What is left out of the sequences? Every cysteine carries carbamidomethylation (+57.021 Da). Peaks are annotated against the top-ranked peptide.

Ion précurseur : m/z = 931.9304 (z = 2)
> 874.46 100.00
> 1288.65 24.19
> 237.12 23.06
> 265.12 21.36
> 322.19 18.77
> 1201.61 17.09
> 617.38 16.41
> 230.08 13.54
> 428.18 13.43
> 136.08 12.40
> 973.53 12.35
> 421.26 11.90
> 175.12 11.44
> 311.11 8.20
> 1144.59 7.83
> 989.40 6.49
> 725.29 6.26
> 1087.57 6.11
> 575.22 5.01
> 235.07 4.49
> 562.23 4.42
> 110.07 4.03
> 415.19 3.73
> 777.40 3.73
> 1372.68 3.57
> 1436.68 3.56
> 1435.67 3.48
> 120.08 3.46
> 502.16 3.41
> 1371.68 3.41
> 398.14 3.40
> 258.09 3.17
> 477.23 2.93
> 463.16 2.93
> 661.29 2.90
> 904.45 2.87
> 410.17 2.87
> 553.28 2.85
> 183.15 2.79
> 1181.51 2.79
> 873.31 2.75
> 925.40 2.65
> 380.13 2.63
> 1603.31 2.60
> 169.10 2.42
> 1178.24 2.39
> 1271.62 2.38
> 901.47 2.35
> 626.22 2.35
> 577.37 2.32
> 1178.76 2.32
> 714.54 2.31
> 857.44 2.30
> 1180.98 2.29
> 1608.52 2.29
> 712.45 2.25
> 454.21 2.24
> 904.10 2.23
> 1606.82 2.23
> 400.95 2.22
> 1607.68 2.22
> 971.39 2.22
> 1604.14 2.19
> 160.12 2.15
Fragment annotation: {"175.12": "y(1) +R", "322.19": "y(2) +F", "421.26": "y(3) +V", "617.38": "y(5) +PV", "777.40": "y(6) +C", "874.46": "y(7) +P", "973.53": "y(8) +V", "1087.57": "y(9) +N", "1144.59": "y(10) +G", "1201.61": "y(11) +G", "1288.65": "y(12) +S", "1435.67": "y(13) +M(+15.99)", "265.12": "b(2) +TY", "428.18": "b(3) +Y", "575.22": "b(4) +M(+15.99)", "989.40": "b(9)", "857.44": "y(7)-NH3", "1271.62": "y(12)-NH3", "1371.68": "y(13)-CH4SO", "410.17": "b(3)-H2O", "873.31": "b(8)-NH3", "925.40": "b(9)-CH4SO", "971.39": "b(9)-H2O", "237.12": "a(2)", "235.07": "internal-M(+15.99)S", "258.09": "internal-PC", "311.11": "internal-YM(+15.99)", "380.13": "internal-YM(+15.99)S-H2O", "398.14": "internal-YM(+15.99)S", "454.21": "internal-VPCP", "553.28": "internal-PCPVV", "120.08": "immonium F", "136.08": "immonium Y", "1372.68": "y(13)-CH4SO 13C", "1436.68": "y(13) 13C"}
Top candidate: TYYM(+15.99)SGGNVPCPVVFR
Confidence: 99%
Modifications: oxidation on M4
Molecular formula: C83H123N21O24S2
Calculated mass: 1861.8491 Da
Mass error: -1.5 ppm
From protein: Pyruvate dehydrogenase E1 component subunit beta (A0A0F7SLN6)
Species: Phaffia rhodozyma
Stretches of unproven order: T1-Y2, P12-V13

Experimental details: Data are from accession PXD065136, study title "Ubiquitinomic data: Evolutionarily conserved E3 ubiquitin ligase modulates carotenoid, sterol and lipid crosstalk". Biological source: Phaffia rhodozyma. Sample conditions: strain: CBS 6938; material: cells; time: 12 h culture; extract: K-ε-GG ubiquitin remnant peptide enrichment. The proteins underwent trypsin digestion. Precursors were fragmented using HCD; instrument: Q Exactive HF-X.